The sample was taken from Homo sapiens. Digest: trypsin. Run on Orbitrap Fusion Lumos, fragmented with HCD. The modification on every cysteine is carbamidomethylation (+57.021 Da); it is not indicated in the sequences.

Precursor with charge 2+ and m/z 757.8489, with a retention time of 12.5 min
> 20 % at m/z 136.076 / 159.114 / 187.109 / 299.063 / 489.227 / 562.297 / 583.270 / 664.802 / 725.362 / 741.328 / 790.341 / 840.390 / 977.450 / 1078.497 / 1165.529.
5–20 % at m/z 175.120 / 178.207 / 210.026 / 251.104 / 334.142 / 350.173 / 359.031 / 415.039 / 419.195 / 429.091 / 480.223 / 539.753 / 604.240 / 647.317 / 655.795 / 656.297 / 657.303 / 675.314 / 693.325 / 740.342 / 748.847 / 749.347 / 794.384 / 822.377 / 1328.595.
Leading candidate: SVYSTHN(+0.98)YGTTQR (confidence 0.99)
Modified residues: deamidation on N7 | Elemental formula: C64H95N19O24 | Calculated mass: 1513.6797 Da | Precursor error: +2.3 ppm | Share of listed intensity explained: 83% | Bonds covered: 8 of 12 | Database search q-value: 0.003 | Species: Homo sapiens | Stretches of unproven order: S1-V2, G9-Q12
Annotated peaks:
175.120,y1
562.297,y5
725.362,y6
840.390,y7
977.450,y8
489.227,y8++
1078.497,y9
539.753,y9++
1165.529,y10
583.270,y10++
1328.595,y11
664.802,y11++
187.109,b2
350.173,b3
675.314,b6
790.341,b7
822.377,y7-H2O
480.223,y8-H2O++
655.795,y11-H2O++
419.195,b4-H2O
657.303,b6-H2O
159.114,a2
647.317,a6
748.847,precursor-H2O++
251.104,int(YS)
136.076,imm(Y)
656.297,y11-H2O++ M+1
749.347,precursor-H2O++ M+1